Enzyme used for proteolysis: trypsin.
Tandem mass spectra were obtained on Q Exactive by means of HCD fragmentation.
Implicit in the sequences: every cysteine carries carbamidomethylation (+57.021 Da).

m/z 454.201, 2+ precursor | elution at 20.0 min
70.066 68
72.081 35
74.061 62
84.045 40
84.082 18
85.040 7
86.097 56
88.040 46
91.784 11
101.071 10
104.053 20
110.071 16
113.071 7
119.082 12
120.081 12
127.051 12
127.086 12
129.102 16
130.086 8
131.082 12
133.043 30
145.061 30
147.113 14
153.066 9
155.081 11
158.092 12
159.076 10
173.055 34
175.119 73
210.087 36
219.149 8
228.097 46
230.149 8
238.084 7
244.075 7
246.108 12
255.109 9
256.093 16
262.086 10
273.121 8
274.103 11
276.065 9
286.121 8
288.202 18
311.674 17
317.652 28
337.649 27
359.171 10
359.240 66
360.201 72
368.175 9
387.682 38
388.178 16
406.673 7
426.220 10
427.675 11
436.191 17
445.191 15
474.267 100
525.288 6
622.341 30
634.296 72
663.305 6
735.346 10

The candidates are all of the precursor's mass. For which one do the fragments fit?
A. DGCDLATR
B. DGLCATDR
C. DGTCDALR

C fits best.

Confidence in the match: 99%
Peaks accounted for: 175.12 -> y1; 288.20 -> y2; 359.24 -> y3; 474.27 -> y4; 634.30 -> y5; 317.65 -> y5++; 735.35 -> y6; 368.18 -> y6++; 173.06 -> b2; 274.10 -> b3; 158.09 -> y1-NH3; 359.17 -> y6-H2O++; 387.68 -> y7-H2O++; 256.09 -> b3-H2O; 88.04 -> a1; 145.06 -> a2; 246.11 -> a3; 445.19 -> p-H2O++; 131.08 -> internal GT-CO; 159.08 -> internal GT; 244.08 -> internal TC-H2O; 262.09 -> internal TC; 276.07 -> internal CD; 74.06 -> imm(T); 86.10 -> imm(L/I); 133.04 -> imm(C(cam))
Probably mixed in: MGPPVGGHR, 2+, precursor 454.23. Ions: 286.12 -> b3; 426.22 -> y4; 525.29 -> y5; 622.34 -> y6